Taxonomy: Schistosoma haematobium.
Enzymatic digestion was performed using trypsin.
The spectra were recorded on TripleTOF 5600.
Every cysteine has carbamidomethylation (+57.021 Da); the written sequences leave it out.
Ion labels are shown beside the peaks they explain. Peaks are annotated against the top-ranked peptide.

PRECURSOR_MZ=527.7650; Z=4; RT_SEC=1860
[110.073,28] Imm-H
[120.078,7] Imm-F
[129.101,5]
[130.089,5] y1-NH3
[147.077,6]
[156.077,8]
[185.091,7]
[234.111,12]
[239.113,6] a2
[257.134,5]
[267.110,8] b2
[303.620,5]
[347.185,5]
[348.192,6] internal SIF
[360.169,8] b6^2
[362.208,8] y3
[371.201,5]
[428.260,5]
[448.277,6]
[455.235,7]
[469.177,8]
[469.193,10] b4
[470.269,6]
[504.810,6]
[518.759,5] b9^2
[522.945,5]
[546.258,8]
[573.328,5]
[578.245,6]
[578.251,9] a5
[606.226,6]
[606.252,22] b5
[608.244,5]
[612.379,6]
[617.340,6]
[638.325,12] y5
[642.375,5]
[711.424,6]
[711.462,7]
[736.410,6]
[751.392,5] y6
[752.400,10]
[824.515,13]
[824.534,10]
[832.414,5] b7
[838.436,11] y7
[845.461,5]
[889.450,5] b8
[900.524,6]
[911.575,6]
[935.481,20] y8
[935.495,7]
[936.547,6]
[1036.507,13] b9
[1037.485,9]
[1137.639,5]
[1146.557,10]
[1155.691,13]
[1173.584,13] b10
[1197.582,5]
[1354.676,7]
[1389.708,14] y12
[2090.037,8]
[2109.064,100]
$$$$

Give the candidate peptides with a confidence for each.
HEMAHILGFHPSIFESQK
Estimated probability: 0.99

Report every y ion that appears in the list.
y3, y5, y6, y7, y8 and y12.

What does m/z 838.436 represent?
For m/z 838.436, the assignment is y7: the last 7 residues (SIFESQK), charge 1+.